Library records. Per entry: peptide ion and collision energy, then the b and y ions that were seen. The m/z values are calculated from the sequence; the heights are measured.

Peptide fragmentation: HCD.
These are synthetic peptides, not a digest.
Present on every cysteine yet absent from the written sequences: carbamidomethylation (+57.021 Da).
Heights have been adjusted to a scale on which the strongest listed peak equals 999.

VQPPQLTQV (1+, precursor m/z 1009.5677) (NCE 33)
228.1343 (60) <b2>
246.1448 (10) <y2>
325.1870 (20) <b3>
347.1925 (10) <y3>
422.2398 (30) <b4>
550.2984 (10) <b5>
663.3824 (20) <b6>
685.3879 (90) <y6>
764.4301 (70) <b7>
782.4407 (999) <y7>
892.4887 (10) <b8>

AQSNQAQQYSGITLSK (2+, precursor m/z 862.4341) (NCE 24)
147.1128 (110) <y1>
200.1030 (549) <b2>
234.1448 (559) <y2>
287.1350 (130) <b3>
347.2289 (350) <y3>
401.1779 (240) <b4>
448.2766 (989) <y4>
529.2365 (400) <b5>
561.3607 (70) <y5>
600.2736 (290) <b6>
618.3821 (330) <y6>
662.3488 (60) <y12²⁺>
705.4141 (629) <y7>
719.3702 (130) <y13²⁺>
728.3322 (190) <b7>
762.8863 (509) <y14²⁺>
826.9156 (80) <y15²⁺>
856.3907 (160) <b8>
868.4775 (809) <y8>
996.5360 (739) <y9>
1019.4541 (130) <b9>
1106.4861 (50) <b10>
1124.5946 (869) <y10>
1163.5076 (40) <b11>
1195.6317 (999) <y11>
1276.5917 (200) <b12>
1323.6903 (270) <y12>
1377.6393 (60) <b13>
1437.7333 (160) <y13>
1490.7234 (70) <b14>
1524.7653 (460) <y14>
1577.7554 (20) <b15>

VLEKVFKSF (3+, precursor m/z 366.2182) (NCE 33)
166.0863 (999) <y1>
213.1598 (60) <b2>
253.1183 (579) <y2>
342.2024 (90) <b3>
378.2262 (170) <y6²⁺>
381.2133 (579) <y3>
470.2973 (300) <b4>
528.2817 (420) <y4>
627.3501 (310) <y5>
755.4450 (310) <y6>
884.4876 (140) <y7>

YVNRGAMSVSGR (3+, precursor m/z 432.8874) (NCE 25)
175.1190 (40) <y1>
232.1404 (30) <y2>
253.1401 (10) <y5²⁺>
263.1390 (50) <b2>
318.6603 (10) <y6²⁺>
319.1725 (320) <y3>
331.1745 (30) <b6²⁺>
382.6896 (40) <y8²⁺>
418.2408 (160) <y4>
440.2107 (20) <b8²⁺>
460.7402 (10) <y9²⁺>
505.2729 (370) <y5>
517.7617 (999) <y10²⁺>
567.2958 (440) <y11²⁺>
590.3045 (10) <b5>
636.3134 (50) <y6>
661.3416 (230) <b6>
764.3719 (30) <y8>
792.3821 (80) <b7>
879.4141 (70) <b8>

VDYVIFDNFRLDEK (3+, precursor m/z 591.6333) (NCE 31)
147.1128 (160) <y1>
215.1026 (666) <b2>
276.1554 (555) <y2>
378.1660 (740) <b3>
391.1823 (49) <y3>
461.2431 (99) <y7²⁺>
477.2344 (74) <b4>
504.2664 (37) <y4>
518.7565 (99) <y8²⁺>
592.2908 (592) <y9²⁺>
648.8328 (999) <y10²⁺>
660.3675 (37) <y5>
698.3670 (333) <y11²⁺>
779.8986 (321) <y12²⁺>
807.4359 (37) <y6>
837.4121 (222) <y13²⁺>
921.4789 (111) <y7>
1036.5059 (197) <y8>
1183.5742 (321) <y9>
1296.6583 (148) <y10>
1395.7267 (12) <y11>

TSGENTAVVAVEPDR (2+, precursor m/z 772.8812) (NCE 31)
175.1190 (290) <y1>
189.0870 (100) <b2>
246.1084 (60) <b3>
375.1510 (100) <b4>
387.1987 (460) <y3>
489.1940 (50) <b5>
516.2413 (440) <y4>
590.2416 (50) <b6>
615.3097 (260) <y5>
661.2787 (60) <b7>
686.3468 (789) <y6>
760.3472 (70) <b8>
785.4152 (999) <y7>
859.4156 (40) <b9>
884.4836 (719) <y8>
955.5208 (599) <y9>
1056.5684 (280) <y10>
1170.6113 (250) <y11>
1299.6539 (30) <y12>
1356.6754 (90) <y13>

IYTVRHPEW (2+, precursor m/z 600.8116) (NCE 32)
205.0972 (120) <y1>
277.1547 (160) <b2>
378.2024 (70) <b3>
431.1925 (290) <y3>
434.2454 (40) <b7²⁺>
462.7379 (80) <y7²⁺>
498.7667 (220) <b8²⁺>
544.2696 (160) <y8²⁺>
568.2514 (40) <y4>
633.3719 (370) <b5>
724.3525 (160) <y5>
770.4308 (519) <b6>
823.4210 (220) <y6>
924.4686 (999) <y7>
996.5261 (70) <b8>
1087.5320 (360) <y8>

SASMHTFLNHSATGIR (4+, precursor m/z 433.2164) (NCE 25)
159.0764 (300) <b2>
175.1190 (50) <y1>
345.2245 (10) <y3>
371.2037 (110) <y7²⁺>
405.1855 (20) <b11³⁺>
428.2252 (50) <y8²⁺>
446.2722 (60) <y4>
451.9056 (320) <y12³⁺>
484.7672 (30) <y9²⁺>
495.5858 (90) <y13³⁺>
517.3093 (250) <y5>
519.2489 (310) <b15³⁺>
524.5964 (999) <y14³⁺>
548.2755 (390) <y15³⁺>
558.3015 (120) <y10²⁺>
563.7585 (40) <b10²⁺>
604.3413 (320) <y6>
608.8253 (330) <y11²⁺>
677.3547 (200) <y12²⁺>
741.4002 (30) <y7>
855.4431 (20) <y8>

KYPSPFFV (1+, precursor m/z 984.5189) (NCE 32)
265.1547 (290) <y2>
292.1656 (60) <b2>
412.2231 (70) <y3>
476.2504 (110) <b4>
509.2758 (999) <y4>
596.3079 (140) <y5>
693.3607 (589) <y6>
856.4240 (180) <y7>
867.4399 (60) <b7>

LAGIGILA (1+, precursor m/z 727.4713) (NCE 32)
185.1284 (120) <b2>
203.1390 (210) <y2>
242.1499 (470) <b3>
316.2231 (20) <y3>
355.2340 (250) <b4>
373.2445 (30) <y4>
412.2554 (999) <b5>
486.3286 (20) <y5>
525.3395 (529) <b6>
543.3501 (20) <y6>
638.4236 (60) <b7>

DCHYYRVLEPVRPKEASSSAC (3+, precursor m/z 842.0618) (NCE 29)
179.0485 (999) <y1>
250.0856 (307) <y2>
276.0649 (26) <b2>
337.1176 (51) <y3>
413.1238 (77) <b3>
424.1497 (51) <y4>
448.1794 (51) <b6²⁺>
497.7136 (51) <b7²⁺>
554.2557 (77) <b8²⁺>
576.1871 (26) <b4>
618.7770 (154) <b9²⁺>
644.8193 (77) <y12²⁺>
794.8881 (77) <b12²⁺>
907.4620 (51) <b14²⁺>
971.9833 (51) <b15²⁺>
974.9991 (26) <y17²⁺>
1007.5018 (51) <b16²⁺>
1051.0178 (26) <b17²⁺>
1056.5308 (51) <y18²⁺>
1094.5338 (128) <b18²⁺>
1125.0602 (77) <y19²⁺>
1138.0498 (154) <b19²⁺>
1173.5684 (384) <b20²⁺>
1236.5466 (102) <b9>